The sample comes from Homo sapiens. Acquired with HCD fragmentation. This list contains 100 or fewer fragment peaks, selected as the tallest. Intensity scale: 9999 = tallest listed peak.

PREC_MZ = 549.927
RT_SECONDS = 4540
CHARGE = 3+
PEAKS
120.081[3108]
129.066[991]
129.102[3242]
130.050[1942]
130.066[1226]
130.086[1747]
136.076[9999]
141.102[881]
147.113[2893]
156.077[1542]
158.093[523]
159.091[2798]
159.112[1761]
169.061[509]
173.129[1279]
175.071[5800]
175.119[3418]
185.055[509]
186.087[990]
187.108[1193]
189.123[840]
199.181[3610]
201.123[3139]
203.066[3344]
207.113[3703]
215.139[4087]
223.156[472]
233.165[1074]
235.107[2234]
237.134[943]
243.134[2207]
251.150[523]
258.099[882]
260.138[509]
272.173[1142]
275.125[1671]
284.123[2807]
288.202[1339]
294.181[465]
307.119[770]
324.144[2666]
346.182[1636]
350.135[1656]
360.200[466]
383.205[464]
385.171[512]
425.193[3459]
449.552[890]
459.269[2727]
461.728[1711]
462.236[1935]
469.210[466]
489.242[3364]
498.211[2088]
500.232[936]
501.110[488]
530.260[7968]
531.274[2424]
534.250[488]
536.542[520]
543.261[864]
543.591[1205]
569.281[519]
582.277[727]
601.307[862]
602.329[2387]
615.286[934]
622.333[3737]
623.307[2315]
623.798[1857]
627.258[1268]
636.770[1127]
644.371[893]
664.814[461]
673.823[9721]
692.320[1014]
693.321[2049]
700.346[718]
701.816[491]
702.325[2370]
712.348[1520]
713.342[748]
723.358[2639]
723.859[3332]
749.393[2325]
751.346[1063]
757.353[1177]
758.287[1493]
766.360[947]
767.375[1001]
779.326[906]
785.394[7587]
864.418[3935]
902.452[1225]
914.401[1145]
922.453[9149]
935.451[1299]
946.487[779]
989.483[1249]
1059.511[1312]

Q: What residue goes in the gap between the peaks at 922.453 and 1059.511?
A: The peaks are 137.058 apart, matching histidine (H) with residue mass 137.059.

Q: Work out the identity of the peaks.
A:
175.119 y1+ +R
346.182 y3+ +NG
459.269 y4+ +L
622.333 y5+ +Y
785.394 y6+ +Y
922.453 y7+ +H
461.728 y7++
1059.511 y8+ +H
530.260 y8++
673.823 y10++ +TW
449.552 y10+++
723.358 y11++ +V
203.066 b2+ +DS
158.093 y1-NH3+
664.814 y10-H2O++
185.055 b2-H2O+
284.123 b3-H2O+
385.171 b4-H2O+
175.071 a2+
159.112 internal SV-CO
173.129 internal VT-CO
187.108 internal SV
201.123 internal VT
275.125 internal HH
324.144 internal WH
425.193 internal TWH
136.076 immonium Y
159.091 immonium W
723.859 y11++ M+1

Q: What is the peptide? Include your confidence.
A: {"DSVTWHHYYLNGR": "99%"}